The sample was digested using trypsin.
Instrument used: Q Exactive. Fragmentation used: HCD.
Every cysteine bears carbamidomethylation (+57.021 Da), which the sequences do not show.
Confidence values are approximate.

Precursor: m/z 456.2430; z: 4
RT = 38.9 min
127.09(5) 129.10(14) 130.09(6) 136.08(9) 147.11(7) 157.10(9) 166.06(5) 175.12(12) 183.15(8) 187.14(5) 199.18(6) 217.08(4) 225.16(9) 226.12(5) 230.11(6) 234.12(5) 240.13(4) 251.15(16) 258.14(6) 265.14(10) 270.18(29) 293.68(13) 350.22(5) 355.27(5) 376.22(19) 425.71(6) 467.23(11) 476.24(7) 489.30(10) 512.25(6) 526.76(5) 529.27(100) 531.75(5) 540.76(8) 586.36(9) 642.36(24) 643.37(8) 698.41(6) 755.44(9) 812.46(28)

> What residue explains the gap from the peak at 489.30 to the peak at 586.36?
Observed 97.06, residue mass 97.05, matched to proline (P).

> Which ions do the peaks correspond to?
y1 +K (147.11) | y3 +TQ (376.22) | y4 +I (489.30) | y5 +P (586.36) | y5(2+) (293.68) | b2 +LH (251.15) | b3 +V (350.22) | b7(2+) (425.71) | b8(2+) +T (476.24) | b9(2+) +E (540.76) | y1-H2O (129.10) | y1-NH3 (130.09) | y2-NH3 (258.14) | b8-H2O(2+) (467.23) | b9-H2O(2+) (531.75)

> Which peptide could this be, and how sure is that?
  LHVFHSETEVGPITQK (confident, 99%)

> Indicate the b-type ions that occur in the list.
b2, b3, b7, b8 and b9.

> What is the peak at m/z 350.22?
The peak at m/z 350.22 is assigned to b3, which represents the first 3 residues (LHV), charge 1+.

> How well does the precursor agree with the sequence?
The expected m/z is 456.2428, making the error +0.4 ppm.

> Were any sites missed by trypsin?
Missed cleavages: none.